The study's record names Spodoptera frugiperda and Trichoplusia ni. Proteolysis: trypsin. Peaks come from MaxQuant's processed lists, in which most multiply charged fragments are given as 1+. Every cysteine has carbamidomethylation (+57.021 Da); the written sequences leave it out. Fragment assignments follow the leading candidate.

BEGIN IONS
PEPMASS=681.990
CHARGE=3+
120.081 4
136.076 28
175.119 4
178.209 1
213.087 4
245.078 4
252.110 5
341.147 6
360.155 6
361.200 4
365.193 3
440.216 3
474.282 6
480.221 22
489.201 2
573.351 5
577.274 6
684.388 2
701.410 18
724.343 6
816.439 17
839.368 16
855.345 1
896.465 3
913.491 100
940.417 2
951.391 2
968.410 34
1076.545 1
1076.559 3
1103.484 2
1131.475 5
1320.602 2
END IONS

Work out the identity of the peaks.
175.119 = y1 | 361.200 = y2 | 474.282 = y3 | 573.351 = y4 | 701.410 = y5 | 816.439 = y6 | 913.491 = y7 | 1076.559 = y8 | 252.110 = b2 | 365.193 = b3 | 480.221 = b4 | 577.274 = b5 | 724.343 = b6 | 839.368 = b7 | 968.410 = b8 | 1131.475 = b9 | 684.388 = y5-NH3 | 896.465 = y7-NH3 | 951.391 = b8-NH3 | 940.417 = a8 | 1103.484 = a9 | 213.087 = int(DP) | 245.078 = int(DE) | 341.147 = int(PDQ) | 360.155 = int(DPF) | 440.216 = int(NLDP) | 489.201 = int(PFDE) | 120.081 = immonium F | 136.076 = immonium Y

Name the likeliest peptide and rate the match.
HNLDPFDEYPDQVLWR
How sure: 0.99

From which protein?
Probable multidrug resistance-associated protein lethal(2)03659 isoform X1 (LOC118263137, A0A9R0EFW1, Spodoptera frugiperda), residues 1265 to 1280 (shared; other genes: 2).

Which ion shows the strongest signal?
The peak at m/z 913.491 is assigned to y7, which represents the last 7 residues (PDQVLWR), charge 1+.

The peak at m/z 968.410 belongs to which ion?
It is b8 at m/z 968.410: the first 8 residues (HNLDPFDE), charge 1+.

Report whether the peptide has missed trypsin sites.
Zero missed sites.